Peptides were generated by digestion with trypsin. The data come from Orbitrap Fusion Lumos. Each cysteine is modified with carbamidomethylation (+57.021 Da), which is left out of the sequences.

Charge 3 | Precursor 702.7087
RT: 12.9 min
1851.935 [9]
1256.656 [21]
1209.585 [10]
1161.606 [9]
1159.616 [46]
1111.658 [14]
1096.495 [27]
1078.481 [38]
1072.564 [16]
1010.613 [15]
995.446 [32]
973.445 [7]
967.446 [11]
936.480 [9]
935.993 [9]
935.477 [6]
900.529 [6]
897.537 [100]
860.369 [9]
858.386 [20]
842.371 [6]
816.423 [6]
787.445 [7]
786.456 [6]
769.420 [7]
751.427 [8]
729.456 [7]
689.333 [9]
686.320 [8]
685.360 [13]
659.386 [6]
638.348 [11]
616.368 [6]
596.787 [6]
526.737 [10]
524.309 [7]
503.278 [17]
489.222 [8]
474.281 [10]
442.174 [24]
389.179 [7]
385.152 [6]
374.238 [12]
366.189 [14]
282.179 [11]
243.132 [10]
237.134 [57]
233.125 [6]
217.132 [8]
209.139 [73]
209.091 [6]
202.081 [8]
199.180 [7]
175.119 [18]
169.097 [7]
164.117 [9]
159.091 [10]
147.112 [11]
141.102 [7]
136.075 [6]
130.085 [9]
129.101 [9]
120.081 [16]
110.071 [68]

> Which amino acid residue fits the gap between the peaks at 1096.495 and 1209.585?
That is a gap of 113.090, so it matches leucine or isoleucine (L/I) (residue mass 113.084).

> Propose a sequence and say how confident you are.
HVFWGSGSHTLPALLENLK
Reliability: almost certain, 99%

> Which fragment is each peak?
110.071: immonium H, 120.081: immonium F, 129.101: y1-H2O, 130.085: y1-NH3, 141.102: int(PA-CO), 147.112: y1, 159.091: immonium W, 169.097: int(PA), 202.081: int(GSG), 209.139: a2, 237.134: b2, 243.132: int(LE), 282.179: int(LPA), 366.189: b3-H2O, 374.238: y3, 489.222: b9-H2O²⁺, 503.278: y4, 524.309: int(PALLE), 616.368: y5, 638.348: int(PALLEN), 659.386: y12-H2O²⁺, 689.333: b13²⁺, 729.456: y6, 858.386: b8, 897.537: y8, 967.446: a9, 995.446: b9, 1010.613: y9, 1078.481: b10-H2O, 1096.495: b10, 1111.658: y10, 1209.585: b11